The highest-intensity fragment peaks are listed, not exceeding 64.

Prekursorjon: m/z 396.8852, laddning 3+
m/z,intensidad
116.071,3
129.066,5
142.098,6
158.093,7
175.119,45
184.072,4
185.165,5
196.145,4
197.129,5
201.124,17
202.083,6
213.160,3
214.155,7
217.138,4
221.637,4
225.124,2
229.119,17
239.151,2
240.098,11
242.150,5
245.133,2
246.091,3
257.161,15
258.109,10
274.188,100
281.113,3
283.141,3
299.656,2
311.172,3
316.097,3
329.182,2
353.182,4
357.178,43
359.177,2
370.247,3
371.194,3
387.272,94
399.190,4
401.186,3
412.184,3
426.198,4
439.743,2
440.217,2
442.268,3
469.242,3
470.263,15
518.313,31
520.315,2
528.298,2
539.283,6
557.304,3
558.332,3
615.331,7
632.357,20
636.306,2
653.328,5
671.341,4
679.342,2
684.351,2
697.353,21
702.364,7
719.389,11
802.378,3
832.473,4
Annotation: {"y1": 175.12, "y2": 274.19, "y3": 387.27, "y4": 518.31, "y5": 632.36, "y6": 719.39, "y7": 832.47, "b2": 229.12, "b3": 357.18, "b4": 470.26, "b6": 671.34, "b7": 802.38, "y1-NH3": 158.09, "y2-NH3": 257.16, "y3-NH3": 370.25, "y5-NH3": 615.33, "y6-NH3": 702.36, "b5-H2O": 539.28, "b6-H2O": 653.33, "a2": 201.12, "a3": 329.18, "a4": 442.27, "internal SN-H2O": 184.07, "internal IV-CO": 185.17, "internal SN": 202.08, "internal IV": 213.16, "internal QL-CO": 214.16, "internal MI-CO": 217.14, "internal EQ-H2O": 240.10, "internal QL": 242.15, "internal MI": 245.13, "internal NM": 246.09, "internal EQ": 258.11, "internal EQL-H2O": 353.18, "internal NMI": 359.18, "internal EQL": 371.19}
Plausible peptides: {"VEQLSNMIVR": "very strong, 99%"}
Modified residues: none
Chemical formula: C50H89N15O16S
Calculated monoisotopic mass: 1187.6332 Da
Precursor error: +0.4 ppm
Bonds covered: 8 of 9
Source protein: Transforming growth factor beta-1 proprotein (TGFB1, P01137)
Observed mass: 1187.634 Da
Order taken from the database: V1-E2

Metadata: Organism(s): Homo sapiens. Proteins were subjected to digestion with trypsin. Fragmentation by HCD.